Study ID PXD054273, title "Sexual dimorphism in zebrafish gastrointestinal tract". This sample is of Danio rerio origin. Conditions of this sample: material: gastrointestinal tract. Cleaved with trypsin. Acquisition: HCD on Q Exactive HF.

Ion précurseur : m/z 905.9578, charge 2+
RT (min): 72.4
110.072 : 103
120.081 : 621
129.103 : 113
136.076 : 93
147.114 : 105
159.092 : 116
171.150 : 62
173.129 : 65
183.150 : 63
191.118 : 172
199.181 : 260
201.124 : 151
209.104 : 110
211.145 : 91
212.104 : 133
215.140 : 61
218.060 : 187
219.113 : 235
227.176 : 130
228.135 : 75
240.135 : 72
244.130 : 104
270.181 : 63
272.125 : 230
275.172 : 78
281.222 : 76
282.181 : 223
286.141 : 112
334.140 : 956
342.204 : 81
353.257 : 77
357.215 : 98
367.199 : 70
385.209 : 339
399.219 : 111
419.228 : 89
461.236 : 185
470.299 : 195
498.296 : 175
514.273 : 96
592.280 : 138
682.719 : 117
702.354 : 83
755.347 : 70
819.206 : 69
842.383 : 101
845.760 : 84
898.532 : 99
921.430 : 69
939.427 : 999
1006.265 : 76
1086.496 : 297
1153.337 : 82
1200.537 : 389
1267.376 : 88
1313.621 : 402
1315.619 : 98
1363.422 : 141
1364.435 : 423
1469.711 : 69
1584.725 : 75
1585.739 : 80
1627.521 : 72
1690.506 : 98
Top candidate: ILDGVLNFPSYMGEGAK - almost certain, 99%
Elemental formula: C82H127N19O25S; Calculated monoisotopic mass: 1809.8971 Da; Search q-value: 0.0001; From protein: cGMP-dependent protein kinase 1 isoform X1 (prkg3, A0AC58I722); Residues: 640-656; Neutral mass: 1809.901 Da
What each peak is:
110.072 : 103 <none>
120.081 : 621 <immonium F>
129.103 : 113 <y1-H2O>
136.076 : 93 <immonium Y>
147.114 : 105 <y1>
159.092 : 116 <none>
171.150 : 62 <none>
173.129 : 65 <none>
183.150 : 63 <none>
191.118 : 172 <none>
199.181 : 260 <a2>
201.124 : 151 <y2-NH3>
209.104 : 110 <none>
211.145 : 91 <none>
212.104 : 133 <none>
215.140 : 61 <none>
218.060 : 187 <none>
219.113 : 235 <none>
227.176 : 130 <b2>
228.135 : 75 <internal LN>
240.135 : 72 <none>
244.130 : 104 <none>
270.181 : 63 <internal GVL>
272.125 : 230 <internal DGV>
275.172 : 78 <y3>
281.222 : 76 <none>
282.181 : 223 <none>
286.141 : 112 <internal LDG>
334.140 : 956 <none>
342.204 : 81 <b3>
353.257 : 77 <none>
357.215 : 98 <none>
367.199 : 70 <none>
385.209 : 339 <internal LDGV>
399.219 : 111 <b4>
419.228 : 89 <none>
461.236 : 185 <y5>
470.299 : 195 <a5>
498.296 : 175 <b5>
514.273 : 96 <none>
592.280 : 138 <y6>
682.719 : 117 <none>
702.354 : 83 <none>
755.347 : 70 <y7>
819.206 : 69 <none>
842.383 : 101 <y8>
845.760 : 84 <none>
898.532 : 99 <none>
921.430 : 69 <none>
939.427 : 999 <y9>
1006.265 : 76 <none>
1086.496 : 297 <y10>
1153.337 : 82 <none>
1200.537 : 389 <y11>
1267.376 : 88 <none>
1313.621 : 402 <y12>
1315.619 : 98 <none>
1363.422 : 141 <none>
1364.435 : 423 <none>
1469.711 : 69 <y14>
1584.725 : 75 <y15>
1585.739 : 80 <y15 iso1>
1627.521 : 72 <none>
1690.506 : 98 <none>